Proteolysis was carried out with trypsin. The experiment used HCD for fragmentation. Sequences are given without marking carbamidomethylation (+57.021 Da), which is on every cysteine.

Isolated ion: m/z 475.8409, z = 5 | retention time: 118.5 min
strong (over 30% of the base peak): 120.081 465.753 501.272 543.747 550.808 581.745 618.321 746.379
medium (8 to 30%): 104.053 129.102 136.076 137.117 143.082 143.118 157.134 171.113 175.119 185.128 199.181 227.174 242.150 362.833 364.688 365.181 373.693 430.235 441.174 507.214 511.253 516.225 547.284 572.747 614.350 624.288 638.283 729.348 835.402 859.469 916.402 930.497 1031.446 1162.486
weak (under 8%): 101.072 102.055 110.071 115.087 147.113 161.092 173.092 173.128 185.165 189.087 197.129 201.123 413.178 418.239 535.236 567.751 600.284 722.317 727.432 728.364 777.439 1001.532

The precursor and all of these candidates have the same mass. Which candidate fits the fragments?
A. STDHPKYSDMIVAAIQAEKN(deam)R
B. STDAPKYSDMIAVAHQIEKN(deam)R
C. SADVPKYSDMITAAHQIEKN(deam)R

Answer: A

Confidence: 99%
Ions assigned: [(101.07, "immonium Q"), (102.06, "immonium E"), (104.05, "immonium M"), (110.07, "immonium H"), (115.09, "AA-CO internal"), (136.08, "immonium Y"), (143.08, "AA internal"), (143.12, "VA-CO internal"), (157.13, "AI-CO internal"), (161.09, "a2"), (171.11, "VA internal"), (175.12, "y1"), (185.13, "AI internal"), (189.09, "b2"), (242.15, "IQ internal"), (364.69, "y6-H2O++"), (365.18, "y6-NH3++"), (373.69, "y6++"), (413.18, "a4"), (418.24, "y3"), (430.24, "y7++"), (441.17, "b4"), (465.75, "y8++"), (501.27, "y9++"), (507.21, "b9-H2O++"), (516.23, "b9++"), (547.28, "y4"), (550.81, "y10++"), (572.75, "b10-H2O++"), (581.75, "b10++"), (618.32, "y5"), (638.28, "b11++"), (722.32, "PKYSDM internal"), (728.36, "y6-H2O"), (729.35, "y6-NH3"), (746.38, "y6"), (859.47, "y7"), (930.50, "y8"), (1001.53, "y9"), (1031.45, "b9"), (1162.49, "b10")]